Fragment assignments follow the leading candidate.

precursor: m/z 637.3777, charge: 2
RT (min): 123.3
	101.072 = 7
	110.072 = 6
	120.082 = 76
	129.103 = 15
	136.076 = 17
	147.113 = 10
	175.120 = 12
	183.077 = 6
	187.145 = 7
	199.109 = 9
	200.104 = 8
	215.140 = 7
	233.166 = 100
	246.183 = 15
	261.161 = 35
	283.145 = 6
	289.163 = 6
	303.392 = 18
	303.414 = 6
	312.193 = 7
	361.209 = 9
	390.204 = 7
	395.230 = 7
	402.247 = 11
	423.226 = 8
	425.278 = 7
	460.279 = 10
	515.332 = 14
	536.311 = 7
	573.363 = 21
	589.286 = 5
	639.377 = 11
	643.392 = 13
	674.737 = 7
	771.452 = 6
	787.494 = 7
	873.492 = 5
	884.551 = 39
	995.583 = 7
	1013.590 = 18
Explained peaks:
- y1, 147.113
- y2, 246.183
- y3, 361.209
- y4, 460.279
- y5, 573.363
- y7, 787.494
- y8, 884.551
- y9, 1013.590
- b2, 261.161
- b3, 390.204
- y1-H2O, 129.103
- y9-H2O, 995.583
- a2, 233.166
- TI-CO internal, 187.145
- PT internal, 199.109
- TI internal, 215.140
- PTI internal, 312.193
- PTIL internal, 425.278
- PTILVD internal, 639.377
- immonium F, 120.082
Assignment: FIEPTILVDVK (confidence 0.99)
Modifications: none | Chemical formula: C61H100N12O17 | Monoisotopic mass: 1272.7329 Da | Backbone bonds with an ion: 8 of 10 | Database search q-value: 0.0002 | Precursor neutral mass: 1272.741 Da

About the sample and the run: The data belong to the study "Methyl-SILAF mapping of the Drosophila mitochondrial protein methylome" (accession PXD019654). The origin of the sample is Drosophila melanogaster. Digested with trypsin. The technique used to fragment the peptides was HCD.